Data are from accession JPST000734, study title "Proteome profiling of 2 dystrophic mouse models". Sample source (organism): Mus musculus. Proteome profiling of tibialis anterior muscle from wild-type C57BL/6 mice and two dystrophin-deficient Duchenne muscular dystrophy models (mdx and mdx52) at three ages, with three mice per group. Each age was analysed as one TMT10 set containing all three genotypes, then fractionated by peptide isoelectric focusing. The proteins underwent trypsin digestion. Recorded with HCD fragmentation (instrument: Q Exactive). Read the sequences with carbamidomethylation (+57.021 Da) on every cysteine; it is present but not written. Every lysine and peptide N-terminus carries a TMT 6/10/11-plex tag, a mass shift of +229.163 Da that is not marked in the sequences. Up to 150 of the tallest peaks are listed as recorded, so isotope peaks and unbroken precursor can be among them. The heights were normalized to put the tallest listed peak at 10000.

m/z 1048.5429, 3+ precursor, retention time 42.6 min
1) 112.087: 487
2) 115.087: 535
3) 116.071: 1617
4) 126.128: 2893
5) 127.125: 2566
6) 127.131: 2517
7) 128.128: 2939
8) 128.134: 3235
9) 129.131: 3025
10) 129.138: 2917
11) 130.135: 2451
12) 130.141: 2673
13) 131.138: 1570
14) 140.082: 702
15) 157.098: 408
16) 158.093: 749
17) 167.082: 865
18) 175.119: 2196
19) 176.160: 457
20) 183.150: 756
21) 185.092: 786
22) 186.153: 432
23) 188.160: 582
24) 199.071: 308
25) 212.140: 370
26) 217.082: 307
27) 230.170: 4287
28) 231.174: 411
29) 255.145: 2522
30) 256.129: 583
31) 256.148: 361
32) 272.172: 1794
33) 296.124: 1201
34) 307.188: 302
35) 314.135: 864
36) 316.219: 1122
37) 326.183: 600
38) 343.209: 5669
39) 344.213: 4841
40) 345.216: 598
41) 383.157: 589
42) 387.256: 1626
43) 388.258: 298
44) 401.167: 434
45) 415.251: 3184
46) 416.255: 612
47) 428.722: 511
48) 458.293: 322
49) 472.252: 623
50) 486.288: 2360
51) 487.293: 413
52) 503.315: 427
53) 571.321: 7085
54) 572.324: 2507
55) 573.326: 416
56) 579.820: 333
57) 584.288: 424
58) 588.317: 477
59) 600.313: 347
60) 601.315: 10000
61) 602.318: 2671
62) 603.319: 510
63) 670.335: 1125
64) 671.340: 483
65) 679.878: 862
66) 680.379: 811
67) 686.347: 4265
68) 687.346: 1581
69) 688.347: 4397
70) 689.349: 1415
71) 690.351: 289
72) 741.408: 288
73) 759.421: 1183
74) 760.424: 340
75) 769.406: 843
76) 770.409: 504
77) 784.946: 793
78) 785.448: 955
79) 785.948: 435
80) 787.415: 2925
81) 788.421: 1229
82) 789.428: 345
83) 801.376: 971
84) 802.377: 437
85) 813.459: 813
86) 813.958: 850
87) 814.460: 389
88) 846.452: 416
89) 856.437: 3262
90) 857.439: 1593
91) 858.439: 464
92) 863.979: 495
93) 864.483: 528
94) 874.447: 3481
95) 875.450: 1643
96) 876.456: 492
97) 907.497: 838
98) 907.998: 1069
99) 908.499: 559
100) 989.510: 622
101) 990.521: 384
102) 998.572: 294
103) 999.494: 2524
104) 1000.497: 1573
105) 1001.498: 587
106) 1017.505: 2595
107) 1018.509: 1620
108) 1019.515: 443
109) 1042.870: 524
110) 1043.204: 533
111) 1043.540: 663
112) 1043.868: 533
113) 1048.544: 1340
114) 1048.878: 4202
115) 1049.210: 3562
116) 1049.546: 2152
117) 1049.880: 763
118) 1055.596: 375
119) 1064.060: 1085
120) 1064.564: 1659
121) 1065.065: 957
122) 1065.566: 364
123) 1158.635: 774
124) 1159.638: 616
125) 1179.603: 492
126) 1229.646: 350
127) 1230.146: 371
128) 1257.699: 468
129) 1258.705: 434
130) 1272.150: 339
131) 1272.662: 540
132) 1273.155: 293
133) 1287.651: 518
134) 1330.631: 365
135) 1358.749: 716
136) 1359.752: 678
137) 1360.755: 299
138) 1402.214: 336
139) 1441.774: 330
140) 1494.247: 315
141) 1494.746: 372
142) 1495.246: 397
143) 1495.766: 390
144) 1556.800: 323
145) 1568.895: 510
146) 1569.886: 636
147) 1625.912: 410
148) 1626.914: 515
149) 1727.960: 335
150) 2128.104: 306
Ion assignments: 112.087 [imm. R-NH3], 126.128 [tag reporter], 127.125 [tag reporter], 127.131 [tag reporter], 128.128 [tag reporter], 128.134 [tag reporter], 129.131 [tag reporter], 129.138 [tag reporter], 130.135 [tag reporter], 130.141 [tag reporter], 131.138 [tag reporter], 157.098 [internal-PS-CO], 158.093 [y_1-NH3], 167.082 [internal-PS-H2O], 175.119 [y_1], 185.092 [internal-PS], 199.071 [internal-SE-H2O], 217.082 [internal-SE], 230.170 [tag ion], 231.174 [tag ion isotope], 255.145 [y_2-NH3], 256.129 [internal-TGP], 256.148 [y_2-NH3 isotope], 272.172 [y_2], 296.124 [internal-PSE-H2O], 314.135 [internal-PSE], 316.219 [a_1], 326.183 [y_3-NH3], 343.209 [y_3], 387.256 [a_2], 388.258 [a_2 isotope], 401.167 [internal-PSES], 415.251 [b_2], 416.255 [b_2 isotope], 458.293 [a_3], 472.252 [y_4], 486.288 [b_3], 487.293 [b_3 isotope], 571.321 [y_5], 572.324 [y_5 isotope], 573.326 [y_5 2nd isotope], 579.820 [y_8++], 584.288 [b_4-NH3], 588.317 [internal-KDD], 601.315 [b_4], 602.318 [b_4 isotope], 603.319 [b_4 2nd isotope], 670.335 [b_5-H2O], 671.340 [b_5-H2O isotope], 679.878 [y_10++], 680.379 [y_10++ isotope], 686.347 [y_6], 687.346 [y_6 isotope], 688.347 [b_5], 689.349 [b_5 isotope], 690.351 [b_5 2nd isotope], 759.421 [a_6], 760.424 [a_6 isotope], 769.406 [b_6-H2O], 770.409 [b_6-H2O isotope], 784.946 [y_12++], 785.448 [y_12++ isotope], 785.948 [y_12++ 2nd isotope], 787.415 [b_6], 788.421 [b_6 isotope], 789.428 [b_6 2nd isotope], 801.376 [y_7], 802.377 [y_7 isotope], 813.459 [y_13++], 813.958 [y_13++ isotope], 814.460 [y_13++ 2nd isotope], 846.452 [a_7], 856.437 [b_7-H2O], 857.439 [b_7-H2O isotope], 858.439 [b_7-H2O 2nd isotope], 863.979 [y_14++], 864.483 [y_14++ isotope], 874.447 [b_7], 875.450 [b_7 isotope], 876.456 [b_7 2nd isotope], 907.497 [y_15++], 907.998 [y_15++ isotope], 908.499 [y_15++ 2nd isotope], 989.510 [a_8], 990.521 [a_8 isotope], 999.494 [b_8-H2O], 1000.497 [b_8-H2O isotope], 1001.498 [b_8-H2O 2nd isotope], 1017.505 [b_8], 1018.509 [b_8 isotope], 1019.515 [b_8 2nd isotope], 1042.870 [precursor-NH3+++], 1043.204 [precursor-NH3+++ isotope], 1043.540 [precursor-NH3+++ 2nd isotope], 1043.868 [precursor-NH3+++ 3rd isotope], 1048.544 [precursor+++], 1048.878 [precursor+++ isotope], 1049.210 [precursor+++ 2nd isotope], 1049.546 [precursor+++ 3rd isotope], 1064.060 [y_18++], 1064.564 [y_18++ isotope], 1065.065 [y_18++ 2nd isotope], 1065.566 [y_18++ 3rd isotope], 1158.635 [y_8], 1159.638 [y_8 isotope], 1229.646 [b_20++], 1230.146 [b_20++ isotope], 1257.699 [y_9], 1258.705 [y_9 isotope], 1272.150 [y_22++], 1272.662 [y_22++ isotope], 1273.155 [y_22++ 2nd isotope], 1330.631 [b_11], 1358.749 [y_10], 1359.752 [y_10 isotope], 1360.755 [y_10 2nd isotope], 1568.895 [y_12], 1569.886 [y_12 isotope], 1625.912 [y_13], 1626.914 [y_13 isotope]
Top hit: NAADSVSE[+14.0157]PSESTGPITVKDDVEAPR
ID confidence: fairly confident, 90%
Formula: C127[13C]8H221N33[15N]2O50; Monoisotopic mass: 3142.6036 Da; Explained intensity: 90%; Bonds covered: 21 of 25; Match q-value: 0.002; Protein: Titin (Ttn, A2ASS6); Location: 27552-27577; Protein's organism: Mus musculus; Measured neutral mass: 3142.607 Da; Order taken from the database: N1-A2, P9-E11, P15-I16